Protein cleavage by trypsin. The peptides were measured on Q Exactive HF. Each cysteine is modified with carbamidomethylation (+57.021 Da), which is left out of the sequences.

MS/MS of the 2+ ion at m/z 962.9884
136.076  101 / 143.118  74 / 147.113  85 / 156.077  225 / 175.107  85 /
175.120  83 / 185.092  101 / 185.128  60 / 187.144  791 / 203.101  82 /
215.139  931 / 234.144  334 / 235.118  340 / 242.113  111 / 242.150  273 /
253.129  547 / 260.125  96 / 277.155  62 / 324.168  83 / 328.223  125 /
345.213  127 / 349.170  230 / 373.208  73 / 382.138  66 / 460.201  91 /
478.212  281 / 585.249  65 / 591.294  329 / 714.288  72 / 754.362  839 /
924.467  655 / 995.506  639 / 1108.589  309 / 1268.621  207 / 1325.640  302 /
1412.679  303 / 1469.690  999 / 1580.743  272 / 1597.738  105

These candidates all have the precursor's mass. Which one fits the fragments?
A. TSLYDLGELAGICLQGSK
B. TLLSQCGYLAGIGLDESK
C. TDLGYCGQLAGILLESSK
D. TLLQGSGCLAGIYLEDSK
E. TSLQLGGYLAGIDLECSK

D, that is, TLLQGSGCLAGIYLEDSK. Matched b and y ions by option: 2 for A, 7 for B, 2 for C, 16 for D and 4 for E.

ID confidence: 0.99
Fragment matches: y1 = 147.113; y2 = 234.144; y3 = 349.170; y4 = 478.212; y5 = 591.294; y6 = 754.362; y8 = 924.467; y9 = 995.506; y10 = 1108.589; y11 = 1268.621; y12 = 1325.640; y13 = 1412.679; y14 = 1469.690; y15 = 1597.738; b2 = 215.139; b3 = 328.223; y4-H2O = 460.201; y15-NH3 = 1580.743; a2 = 187.144; internal LA = 185.128; internal LQ = 242.150; internal IY = 277.155; imm(Y) = 136.076